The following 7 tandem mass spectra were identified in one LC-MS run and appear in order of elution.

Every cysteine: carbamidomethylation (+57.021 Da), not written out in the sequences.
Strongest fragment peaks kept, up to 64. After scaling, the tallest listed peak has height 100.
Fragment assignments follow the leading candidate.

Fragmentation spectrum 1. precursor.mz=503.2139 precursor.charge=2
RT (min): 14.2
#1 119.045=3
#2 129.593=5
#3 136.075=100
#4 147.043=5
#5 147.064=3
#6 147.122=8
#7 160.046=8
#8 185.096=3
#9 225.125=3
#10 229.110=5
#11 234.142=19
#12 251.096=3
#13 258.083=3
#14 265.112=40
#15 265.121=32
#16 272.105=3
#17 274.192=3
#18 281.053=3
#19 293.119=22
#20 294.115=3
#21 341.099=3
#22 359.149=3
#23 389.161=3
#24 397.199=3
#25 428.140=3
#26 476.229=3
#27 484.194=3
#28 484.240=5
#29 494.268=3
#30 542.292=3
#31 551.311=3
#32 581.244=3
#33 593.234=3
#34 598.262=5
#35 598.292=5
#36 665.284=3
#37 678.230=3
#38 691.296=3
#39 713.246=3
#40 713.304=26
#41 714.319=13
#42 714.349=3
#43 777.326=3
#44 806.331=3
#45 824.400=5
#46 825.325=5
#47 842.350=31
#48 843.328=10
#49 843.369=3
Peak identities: 136.075 [imm Y]; 234.142 [y2]; 265.121 [a2]; 293.119 [b2]; 397.199 [y3]; 484.240 [y4]; 581.244 [y5-17]; 598.292 [y5]; 713.304 [y6]; 714.319 [y6+i]; 825.325 [y7-17]; 842.350 [y7]
Ranked matches:
* YEDNSYSK (0.99)
Bond coverage: 6 of 7
Precursor neutral mass: 1004.413 Da
Residues whose order the peaks leave open: S7-K8

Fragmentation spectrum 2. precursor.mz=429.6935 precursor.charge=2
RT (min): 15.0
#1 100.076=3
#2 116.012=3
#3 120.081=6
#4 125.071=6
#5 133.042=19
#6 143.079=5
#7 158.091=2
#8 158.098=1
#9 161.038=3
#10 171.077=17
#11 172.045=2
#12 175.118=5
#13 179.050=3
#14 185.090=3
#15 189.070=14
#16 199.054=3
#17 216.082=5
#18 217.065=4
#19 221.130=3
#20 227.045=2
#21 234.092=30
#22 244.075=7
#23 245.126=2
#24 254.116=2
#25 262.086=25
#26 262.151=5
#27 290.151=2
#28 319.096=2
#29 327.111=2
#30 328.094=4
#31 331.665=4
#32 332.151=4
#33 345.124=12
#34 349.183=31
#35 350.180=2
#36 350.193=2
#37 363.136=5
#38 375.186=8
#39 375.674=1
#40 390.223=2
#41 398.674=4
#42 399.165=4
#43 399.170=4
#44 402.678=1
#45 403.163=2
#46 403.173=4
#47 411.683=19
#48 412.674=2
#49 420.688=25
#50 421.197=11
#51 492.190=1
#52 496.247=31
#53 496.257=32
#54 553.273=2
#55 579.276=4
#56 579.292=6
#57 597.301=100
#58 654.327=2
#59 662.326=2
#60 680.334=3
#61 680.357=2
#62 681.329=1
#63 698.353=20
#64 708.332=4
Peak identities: 120.081 [imm F]; 133.042 [a1]; 158.091 [y1-17]; 175.118 [y1]; 234.092 [a2]; 244.075 [b2-18]; 245.126 [y2-17]; 262.086 [b2]; 262.151 [y2]; 290.151 [y5-18(2+)]; 332.151 [y3-17]; 345.124 [b3-18]; 349.183 [y3]; 363.136 [b3]; 420.688 [precursor-18(2+)]; 421.197 [precursor-18(2+)+i]; 492.190 [b4-18]; 496.247 [y4]; 579.292 [y5-18]; 597.301 [y5]; 680.334 [y6-18]; 681.329 [y6-17]; 698.353 [y6]
Ranked matches:
* CTTFSSR (0.99)
Bond coverage: 6 of 6
Precursor neutral mass: 857.372 Da
Residues whose order the peaks leave open: none

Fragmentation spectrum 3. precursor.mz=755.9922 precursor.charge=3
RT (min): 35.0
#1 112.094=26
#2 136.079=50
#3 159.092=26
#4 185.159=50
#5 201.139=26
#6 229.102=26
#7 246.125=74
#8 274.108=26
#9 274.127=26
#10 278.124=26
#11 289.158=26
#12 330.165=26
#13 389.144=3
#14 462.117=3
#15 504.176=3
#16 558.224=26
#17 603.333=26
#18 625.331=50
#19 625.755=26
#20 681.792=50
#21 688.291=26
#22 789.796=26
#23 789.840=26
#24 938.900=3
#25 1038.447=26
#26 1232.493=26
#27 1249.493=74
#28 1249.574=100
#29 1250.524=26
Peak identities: 246.125 [a2]; 274.127 [b2]; 289.158 [y3]; 330.165 [internal ISE]; 389.144 [b3]; 504.176 [b4]; 603.333 [y6]; 681.792 [y12(2+)]; 688.291 [b6]; 789.840 [y14(2+)]; 1038.447 [y9]; 1232.493 [y11-17]; 1249.493 [y11]
Ranked matches:
* CLDDAISELPNCCDGKEGGR (0.90)
Bond coverage: 9 of 19
Precursor neutral mass: 2264.955 Da
Residues whose order the peaks leave open: C1-L2, A5-I6, S7-E8, P10-N11, C12-D14, G15-E17, G18-R20

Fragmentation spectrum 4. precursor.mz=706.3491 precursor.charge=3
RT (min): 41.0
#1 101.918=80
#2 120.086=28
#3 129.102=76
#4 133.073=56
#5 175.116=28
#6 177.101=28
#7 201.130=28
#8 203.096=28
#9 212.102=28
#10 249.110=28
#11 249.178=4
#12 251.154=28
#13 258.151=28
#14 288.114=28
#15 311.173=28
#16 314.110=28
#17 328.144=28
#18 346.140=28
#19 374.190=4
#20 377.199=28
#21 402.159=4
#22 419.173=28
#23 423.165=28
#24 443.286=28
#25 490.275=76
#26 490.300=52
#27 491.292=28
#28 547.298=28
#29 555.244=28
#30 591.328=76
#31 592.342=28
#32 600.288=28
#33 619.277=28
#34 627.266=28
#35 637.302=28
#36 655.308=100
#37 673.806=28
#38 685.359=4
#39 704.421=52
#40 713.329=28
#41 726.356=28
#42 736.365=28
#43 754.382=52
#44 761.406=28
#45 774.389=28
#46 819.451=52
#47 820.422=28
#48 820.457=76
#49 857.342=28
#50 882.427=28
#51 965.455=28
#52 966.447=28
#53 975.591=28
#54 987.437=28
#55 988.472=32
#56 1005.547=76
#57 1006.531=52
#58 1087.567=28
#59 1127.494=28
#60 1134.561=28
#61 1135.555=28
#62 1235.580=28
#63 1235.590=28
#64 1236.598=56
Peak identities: 129.102 [y1-18]; 288.114 [internal TEG]; 377.199 [y3]; 490.275 [y4]; 591.328 [y5]; 637.302 [b5-18]; 655.308 [b5]; 673.806 [y12-17(2+)]; 704.421 [y6]; 736.365 [b6-18]; 754.382 [b6]; 819.451 [y7]; 882.427 [b7]; 965.455 [b8-18]; 966.447 [b8-17]; 988.472 [y9-17]; 1005.547 [y9]; 1134.561 [y10]; 1135.555 [y10+i]; 1235.590 [y11]
Ranked matches:
* KYDFTVQTEGEDITLETK (0.99)
Bond coverage: 10 of 17
Precursor neutral mass: 2116.025 Da
Residues whose order the peaks leave open: K1-T5, G10-E11, E16-K18

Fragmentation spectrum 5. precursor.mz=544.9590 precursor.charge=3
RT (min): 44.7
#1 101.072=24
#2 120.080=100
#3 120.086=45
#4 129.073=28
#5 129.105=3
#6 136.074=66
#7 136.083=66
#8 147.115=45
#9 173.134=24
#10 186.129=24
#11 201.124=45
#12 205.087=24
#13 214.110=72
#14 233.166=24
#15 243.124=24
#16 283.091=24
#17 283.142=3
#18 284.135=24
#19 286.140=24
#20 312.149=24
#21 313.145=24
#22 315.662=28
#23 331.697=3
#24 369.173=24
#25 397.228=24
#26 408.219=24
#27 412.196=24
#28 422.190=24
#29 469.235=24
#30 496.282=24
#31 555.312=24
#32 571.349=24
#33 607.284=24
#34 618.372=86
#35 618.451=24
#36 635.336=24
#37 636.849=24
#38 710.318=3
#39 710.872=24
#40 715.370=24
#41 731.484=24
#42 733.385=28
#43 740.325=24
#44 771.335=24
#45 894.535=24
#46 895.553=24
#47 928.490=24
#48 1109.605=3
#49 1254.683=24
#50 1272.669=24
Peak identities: 120.080 [imm F]; 129.105 [y1-18]; 136.074 [imm Y]; 147.115 [y1]; 186.129 [a2]; 214.110 [b2]; 496.282 [y8-17(2+)]; 555.312 [y9(2+)]; 607.284 [b5-18]; 618.372 [y5]; 636.849 [y10(2+)]; 731.484 [y6]; 894.535 [y7]; 1109.605 [y9]; 1254.683 [y10-18]; 1272.669 [y10]
Ranked matches:
* VNFYTNYLTELKK (0.99)
Bond coverage: 7 of 12
Precursor neutral mass: 1631.855 Da
Residues whose order the peaks leave open: V1-N2, T5-N6, T9-K12

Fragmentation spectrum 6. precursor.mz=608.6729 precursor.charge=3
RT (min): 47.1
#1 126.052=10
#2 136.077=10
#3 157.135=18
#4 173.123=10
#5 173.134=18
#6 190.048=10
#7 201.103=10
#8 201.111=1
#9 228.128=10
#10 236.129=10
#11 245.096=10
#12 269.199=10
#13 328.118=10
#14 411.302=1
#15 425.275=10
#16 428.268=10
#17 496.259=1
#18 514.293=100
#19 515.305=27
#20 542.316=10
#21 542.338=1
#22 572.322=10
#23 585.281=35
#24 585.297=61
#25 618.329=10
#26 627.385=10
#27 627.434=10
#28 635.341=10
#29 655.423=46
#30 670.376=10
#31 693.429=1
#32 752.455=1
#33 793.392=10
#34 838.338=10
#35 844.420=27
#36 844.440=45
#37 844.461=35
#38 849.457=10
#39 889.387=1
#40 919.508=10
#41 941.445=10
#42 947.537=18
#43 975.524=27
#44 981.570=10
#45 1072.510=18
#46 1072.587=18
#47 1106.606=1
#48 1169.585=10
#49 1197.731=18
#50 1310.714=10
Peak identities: 425.275 [b9(2+)]; 514.293 [y4]; 515.305 [y4+i]; 542.338 [b6]; 585.297 [y10(2+)]; 627.385 [y5]; 655.423 [b7]; 670.376 [y12(2+)]; 752.455 [b8]; 844.440 [y7]; 1072.510 [y9]; 1169.585 [y10]; 1310.714 [b13]
Ranked matches:
* KVSLGGLPPMGCLPLER (0.90)
Bond coverage: 8 of 16
Precursor neutral mass: 1822.997 Da
Residues whose order the peaks leave open: K1-G5, G11-C12, P14-R17

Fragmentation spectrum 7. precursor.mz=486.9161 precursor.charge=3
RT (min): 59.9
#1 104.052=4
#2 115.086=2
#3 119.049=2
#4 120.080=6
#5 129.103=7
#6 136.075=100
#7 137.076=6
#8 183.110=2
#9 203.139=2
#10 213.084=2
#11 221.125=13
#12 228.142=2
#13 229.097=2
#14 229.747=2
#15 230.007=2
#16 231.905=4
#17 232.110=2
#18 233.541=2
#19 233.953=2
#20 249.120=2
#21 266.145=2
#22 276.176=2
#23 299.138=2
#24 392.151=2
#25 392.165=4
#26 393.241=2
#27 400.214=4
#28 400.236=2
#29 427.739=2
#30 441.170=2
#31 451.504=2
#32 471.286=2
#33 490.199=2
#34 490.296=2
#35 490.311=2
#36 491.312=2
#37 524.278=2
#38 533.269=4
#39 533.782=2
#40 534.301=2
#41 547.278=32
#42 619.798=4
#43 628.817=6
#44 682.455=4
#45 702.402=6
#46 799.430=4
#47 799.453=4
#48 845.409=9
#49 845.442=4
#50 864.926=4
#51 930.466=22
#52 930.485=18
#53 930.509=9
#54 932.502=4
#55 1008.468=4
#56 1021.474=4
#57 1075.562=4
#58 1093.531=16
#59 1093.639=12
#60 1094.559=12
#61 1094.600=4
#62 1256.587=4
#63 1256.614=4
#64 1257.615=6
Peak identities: 104.052 [imm M]; 120.080 [imm F]; 136.075 [imm Y]; 137.076 [imm Y+i]; 203.139 [y2]; 213.084 [internal PD]; 221.125 [a2]; 229.097 [internal PM]; 249.120 [b2]; 392.165 [internal PMY]; 400.214 [b7(2+)]; 490.296 [b4]; 547.278 [b9(2+)]; 619.798 [b10-18(2+)]; 628.817 [b10(2+)]; 702.402 [b6]; 799.430 [b7]; 930.466 [b8]; 1075.562 [b9-18]; 1093.531 [b9]; 1256.614 [b10]
Ranked matches:
* TFKLPDPMYYIA (0.99)
Bond coverage: 7 of 11
Precursor neutral mass: 1457.726 Da
Residues whose order the peaks leave open: T1-F2, K3-L4, P5-D6, I11-A12

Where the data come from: The biological material was derived from Vitis vinifera. Sample conditions: material: leaf apoplastic fluid; extract: apoplastic proteins, methanol/ammonium acetate precipitated, in-gel trypsin digest. Proteolysis: trypsin. Acquired on TripleTOF 6600.